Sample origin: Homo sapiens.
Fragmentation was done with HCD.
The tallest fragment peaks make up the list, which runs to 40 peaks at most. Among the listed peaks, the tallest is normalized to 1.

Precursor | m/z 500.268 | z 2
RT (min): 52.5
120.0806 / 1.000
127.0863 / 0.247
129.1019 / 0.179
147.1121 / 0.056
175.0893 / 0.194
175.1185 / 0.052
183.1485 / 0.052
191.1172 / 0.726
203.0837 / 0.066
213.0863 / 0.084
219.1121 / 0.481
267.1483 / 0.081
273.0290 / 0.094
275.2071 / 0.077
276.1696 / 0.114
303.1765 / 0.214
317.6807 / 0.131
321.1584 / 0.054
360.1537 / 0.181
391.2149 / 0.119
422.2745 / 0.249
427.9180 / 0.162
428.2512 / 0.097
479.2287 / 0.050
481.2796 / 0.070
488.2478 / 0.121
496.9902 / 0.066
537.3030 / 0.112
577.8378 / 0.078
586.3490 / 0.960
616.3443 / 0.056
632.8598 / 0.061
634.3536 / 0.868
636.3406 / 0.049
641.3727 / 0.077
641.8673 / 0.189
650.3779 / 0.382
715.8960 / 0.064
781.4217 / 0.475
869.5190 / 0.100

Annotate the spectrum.
147.1121  y1 +K
275.2071  y2 +K
422.2745  y3 +F
537.3030  y4 +D
634.3536  y5 +P
317.6807  y5 2+
781.4217  y6 +F
391.2149  y6 2+
219.1121  b2 +AF
129.1019  y1-H2O
616.3443  y5-H2O
191.1172  a2
213.0863  internal PD
276.1696  internal FK
360.1537  internal FPD
488.2478  internal PDFK
120.0806  imm(F)

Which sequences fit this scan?
AFFPDFKK
Estimated probability: 99%

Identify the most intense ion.
That peak, m/z 120.0806, is imm(F): the immonium ion of phenylalanine.